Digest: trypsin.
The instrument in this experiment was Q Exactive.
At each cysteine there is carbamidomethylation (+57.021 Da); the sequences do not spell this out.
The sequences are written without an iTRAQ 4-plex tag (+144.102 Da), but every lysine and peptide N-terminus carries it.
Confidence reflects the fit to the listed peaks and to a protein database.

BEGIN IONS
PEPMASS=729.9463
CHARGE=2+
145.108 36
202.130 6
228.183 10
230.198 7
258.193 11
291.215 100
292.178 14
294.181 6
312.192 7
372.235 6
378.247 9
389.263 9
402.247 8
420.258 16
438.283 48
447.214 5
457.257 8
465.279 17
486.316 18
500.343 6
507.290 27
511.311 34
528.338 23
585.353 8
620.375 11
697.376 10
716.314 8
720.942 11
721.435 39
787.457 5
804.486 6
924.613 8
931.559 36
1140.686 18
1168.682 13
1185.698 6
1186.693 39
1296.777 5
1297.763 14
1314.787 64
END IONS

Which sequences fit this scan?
{"LNRPLTLSEK": "very strong, 99%"}

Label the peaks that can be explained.
145.108 → cleaved tag
230.198 → a(1)
258.193 → b(1)
291.215 → y(1)
294.181 → int. PLT-H2O
312.192 → int. PLT
372.235 → b(2)
402.247 → y(2)-H2O
420.258 → y(2)
500.343 → a(3)
507.290 → y(3)
511.311 → b(3)-NH3
528.338 → b(3)
620.375 → y(4)
720.942 → precursor-H2O++
931.559 → y(7)
1140.686 → a(9)
1168.682 → b(9)

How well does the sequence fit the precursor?
Theoretical m/z = 729.9478, thus error = -2.0 ppm.